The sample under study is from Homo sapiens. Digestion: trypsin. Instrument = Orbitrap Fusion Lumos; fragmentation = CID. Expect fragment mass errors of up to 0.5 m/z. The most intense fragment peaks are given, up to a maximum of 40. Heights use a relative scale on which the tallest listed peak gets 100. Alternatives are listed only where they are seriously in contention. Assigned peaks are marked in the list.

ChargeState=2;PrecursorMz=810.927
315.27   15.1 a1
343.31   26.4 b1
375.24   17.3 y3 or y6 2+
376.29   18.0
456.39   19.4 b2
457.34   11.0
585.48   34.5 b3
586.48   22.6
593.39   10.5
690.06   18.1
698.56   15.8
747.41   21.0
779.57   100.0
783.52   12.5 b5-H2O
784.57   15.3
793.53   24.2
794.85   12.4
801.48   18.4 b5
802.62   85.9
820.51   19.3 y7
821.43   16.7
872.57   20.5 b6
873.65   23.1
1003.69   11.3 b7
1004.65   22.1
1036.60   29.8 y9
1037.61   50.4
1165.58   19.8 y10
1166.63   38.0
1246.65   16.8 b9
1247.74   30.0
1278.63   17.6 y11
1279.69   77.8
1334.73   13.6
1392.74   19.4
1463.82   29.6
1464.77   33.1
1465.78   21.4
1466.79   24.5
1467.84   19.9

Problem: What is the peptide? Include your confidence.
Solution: {"[+229.1629]-LLESEAMNESLR": "very high"}